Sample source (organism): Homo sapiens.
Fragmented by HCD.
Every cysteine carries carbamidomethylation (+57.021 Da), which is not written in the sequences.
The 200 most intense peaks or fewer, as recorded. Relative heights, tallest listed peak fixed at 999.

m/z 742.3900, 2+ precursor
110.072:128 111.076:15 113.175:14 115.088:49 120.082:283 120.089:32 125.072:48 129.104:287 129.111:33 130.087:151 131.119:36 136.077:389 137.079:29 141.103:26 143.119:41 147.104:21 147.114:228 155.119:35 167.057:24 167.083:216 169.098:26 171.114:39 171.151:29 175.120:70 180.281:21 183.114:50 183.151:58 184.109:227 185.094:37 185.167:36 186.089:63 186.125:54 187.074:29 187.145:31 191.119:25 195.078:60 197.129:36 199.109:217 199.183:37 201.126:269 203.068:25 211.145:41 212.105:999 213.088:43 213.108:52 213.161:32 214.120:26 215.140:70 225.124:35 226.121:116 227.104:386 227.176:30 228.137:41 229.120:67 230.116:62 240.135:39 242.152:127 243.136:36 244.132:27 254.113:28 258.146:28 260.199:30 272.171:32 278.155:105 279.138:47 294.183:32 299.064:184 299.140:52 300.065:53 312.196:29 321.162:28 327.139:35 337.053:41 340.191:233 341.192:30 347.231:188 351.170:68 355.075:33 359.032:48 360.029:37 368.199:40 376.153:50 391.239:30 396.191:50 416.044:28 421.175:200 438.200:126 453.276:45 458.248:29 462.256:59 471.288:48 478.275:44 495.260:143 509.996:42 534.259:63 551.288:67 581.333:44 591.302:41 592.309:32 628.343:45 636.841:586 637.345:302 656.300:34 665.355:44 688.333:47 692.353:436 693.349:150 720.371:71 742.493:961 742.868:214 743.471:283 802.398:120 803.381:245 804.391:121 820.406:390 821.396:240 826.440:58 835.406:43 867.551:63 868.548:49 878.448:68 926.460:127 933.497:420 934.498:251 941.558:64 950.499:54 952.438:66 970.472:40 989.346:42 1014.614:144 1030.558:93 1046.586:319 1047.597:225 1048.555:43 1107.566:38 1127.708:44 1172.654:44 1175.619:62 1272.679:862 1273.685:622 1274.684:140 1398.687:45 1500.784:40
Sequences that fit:
1. PNPELLQTEDSLK | very high
Molecular formula: C64H106N16O24
Calculated mass: 1482.7566 Da
Bond coverage: 11 of 12
Protein: Protein VAC14 homolog (VAC14, Q08AM6)
Order not shown by the fragments: P1-N2
Fragment ions:
129.10	y(1)-H2O
130.09	y(1)-NH3
147.11	y(1)
183.11	int. SL-H2O
184.11	a(2)
195.08	b(2)-NH3
199.11	int. PE-CO
199.18	int. LL-CO
201.13	int. SL
203.07	int. DS
212.11	b(2)
213.11	b(2) 13C
215.14	int. EL-CO
225.12	int. EL-H2O
227.10	int. PE
227.18	int. LL
230.12	int. QT
242.15	int. LQ
243.14	int. EL
260.20	y(2)
340.19	int. PEL
341.19	int. PEL 13C
347.23	y(3)
421.18	b(4)-NH3
438.20	b(4)
453.28	int. PELL
458.25	y(8)-H2O^2
462.26	y(4)
534.26	b(5)-NH3
551.29	b(5)
581.33	int. PELLQ
591.30	y(5)
592.31	y(5) 13C
636.84	y(11)^2
637.35	y(11)^2 13C
692.35	y(6)
802.40	y(7)-H2O
803.38	y(7)-NH3
804.39	y(7)-NH3 13C
820.41	y(7)
933.50	y(8)
934.50	y(8) 13C
1046.59	y(9)
1047.60	y(9) 13C
1175.62	y(10)
1272.68	y(11)
1273.69	y(11) 13C
1274.68	y(11) 13C2